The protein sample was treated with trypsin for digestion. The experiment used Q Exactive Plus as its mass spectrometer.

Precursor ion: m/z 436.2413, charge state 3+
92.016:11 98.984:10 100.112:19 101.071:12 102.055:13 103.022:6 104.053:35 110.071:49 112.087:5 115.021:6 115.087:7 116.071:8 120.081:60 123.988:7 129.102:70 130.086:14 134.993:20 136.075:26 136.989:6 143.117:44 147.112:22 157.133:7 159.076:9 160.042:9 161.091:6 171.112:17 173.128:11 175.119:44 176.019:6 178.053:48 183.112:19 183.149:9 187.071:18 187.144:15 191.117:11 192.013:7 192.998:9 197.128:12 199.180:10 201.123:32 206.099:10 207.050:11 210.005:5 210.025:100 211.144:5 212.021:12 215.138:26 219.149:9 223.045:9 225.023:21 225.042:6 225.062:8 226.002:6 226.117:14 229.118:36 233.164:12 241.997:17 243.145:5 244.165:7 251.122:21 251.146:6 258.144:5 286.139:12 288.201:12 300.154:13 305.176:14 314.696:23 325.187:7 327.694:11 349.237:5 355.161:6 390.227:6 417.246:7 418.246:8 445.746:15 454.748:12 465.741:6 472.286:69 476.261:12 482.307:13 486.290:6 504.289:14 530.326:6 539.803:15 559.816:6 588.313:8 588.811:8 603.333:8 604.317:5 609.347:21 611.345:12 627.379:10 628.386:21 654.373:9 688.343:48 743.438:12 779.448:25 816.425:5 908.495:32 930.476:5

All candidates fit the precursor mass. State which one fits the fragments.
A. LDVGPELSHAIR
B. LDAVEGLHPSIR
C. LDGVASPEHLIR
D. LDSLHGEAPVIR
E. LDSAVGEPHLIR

(B)

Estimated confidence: 0.99
Fragment annotation:
472.29 y4
110.07 imm(H)
175.12 y1
229.12 b2
908.50 y8
201.12 a2
779.45 y7
609.35 y5
445.75 y8-18^2
539.80 y10^2
504.29 y9^2
305.18 y5^2
300.15 b3
102.06 imm(E)
454.75 y8^2
288.20 y2
286.14 int DAV
588.81 y11-18^2 13C
588.31 y11-18^2
390.23 y7^2
112.09 imm(R-17)